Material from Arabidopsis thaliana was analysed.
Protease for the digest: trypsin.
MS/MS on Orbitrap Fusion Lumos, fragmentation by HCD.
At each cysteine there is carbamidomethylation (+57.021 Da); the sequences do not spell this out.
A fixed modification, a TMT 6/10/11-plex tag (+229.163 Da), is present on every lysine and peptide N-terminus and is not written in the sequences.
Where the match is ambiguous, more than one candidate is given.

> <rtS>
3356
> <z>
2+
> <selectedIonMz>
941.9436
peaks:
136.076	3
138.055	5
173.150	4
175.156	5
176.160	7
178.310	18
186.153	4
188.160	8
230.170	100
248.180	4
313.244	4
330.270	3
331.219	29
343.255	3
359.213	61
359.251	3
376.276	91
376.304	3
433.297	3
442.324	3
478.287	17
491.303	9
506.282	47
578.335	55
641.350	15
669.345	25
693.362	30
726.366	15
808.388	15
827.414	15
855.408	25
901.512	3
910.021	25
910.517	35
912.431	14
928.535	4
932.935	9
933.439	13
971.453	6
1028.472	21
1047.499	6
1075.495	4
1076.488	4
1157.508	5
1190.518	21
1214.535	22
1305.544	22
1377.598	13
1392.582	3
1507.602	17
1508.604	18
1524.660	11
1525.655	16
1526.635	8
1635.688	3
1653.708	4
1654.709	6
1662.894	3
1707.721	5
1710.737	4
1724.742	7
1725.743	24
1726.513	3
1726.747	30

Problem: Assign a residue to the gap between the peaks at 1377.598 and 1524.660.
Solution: Difference 147.062, in line with phenylalanine (F) (residue mass 147.068).

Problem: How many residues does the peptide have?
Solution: Residue count: 12.

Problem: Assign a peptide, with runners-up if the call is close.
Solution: EFYGEGYDDSDK (prob. 0.99)

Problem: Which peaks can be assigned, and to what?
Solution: 376.276 = y1 | 491.303 = y2 | 578.335 = y3 | 693.362 = y4 | 808.388 = y5 | 971.453 = y6 | 1028.472 = y7 | 1157.508 = y8 | 1214.535 = y9 | 1377.598 = y10 | 1524.660 = y11 | 359.213 = b1 | 506.282 = b2 | 669.345 = b3 | 726.366 = b4 | 855.408 = b5 | 912.431 = b6 | 1075.495 = b7 | 1190.518 = b8 | 1305.544 = b9 | 1392.582 = b10 | 1507.602 = b11 | 359.251 = y1-NH3 | 331.219 = a1 | 478.287 = a2 | 641.350 = a3 | 827.414 = a5 | 1047.499 = a7 | 932.935 = precursor-H2O++ | 136.076 = Y immonium | 230.170 = tag ion | 933.439 = precursor-H2O++ iso1 | 1508.604 = b11 iso1 | 1525.655 = y11 iso1